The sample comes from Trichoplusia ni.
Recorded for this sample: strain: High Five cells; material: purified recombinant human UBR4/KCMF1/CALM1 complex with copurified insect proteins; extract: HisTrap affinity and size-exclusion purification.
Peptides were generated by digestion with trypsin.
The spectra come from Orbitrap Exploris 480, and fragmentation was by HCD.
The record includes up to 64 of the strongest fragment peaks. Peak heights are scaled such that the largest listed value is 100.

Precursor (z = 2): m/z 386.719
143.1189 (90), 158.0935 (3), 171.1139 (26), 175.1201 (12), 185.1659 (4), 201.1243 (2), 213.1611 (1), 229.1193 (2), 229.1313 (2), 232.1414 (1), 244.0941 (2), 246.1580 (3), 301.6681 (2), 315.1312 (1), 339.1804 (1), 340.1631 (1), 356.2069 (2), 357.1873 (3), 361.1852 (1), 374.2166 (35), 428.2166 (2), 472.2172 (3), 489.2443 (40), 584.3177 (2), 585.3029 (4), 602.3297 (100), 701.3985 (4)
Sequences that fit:
1. AVLDQAR	almost certain, 99%
Mods: none
Theoretical neutral mass: 771.4239 Da
Matched intensity: 98%
Bond coverage: 6 of 6
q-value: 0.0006
From protein: 60S ribosomal protein L4 (LOC113508986, A0A7E5X5U8)
Protein positions: 342-348
Organism: Trichoplusia ni
Order not shown by the fragments: none
Assigned peaks: 602.33 y5+, 143.12 a2+, 489.24 y4+, 374.22 y3+, 171.11 b2+, 175.12 y1+, 185.17 int(VL-CO), 701.40 y6+, 585.30 y5-NH3+, 472.22 y4-NH3+, 357.19 y3-NH3+, 246.16 y2+, 158.09 y1-NH3+, 229.12 int(LD), 244.09 int(DQ), 201.12 int(LD-CO), 229.13 y2-NH3+, 356.21 y3-H2O+, 301.67 y5++, 428.22 int(LDQA), 584.32 y5-H2O+, 315.13 int(DQA), 213.16 int(VL)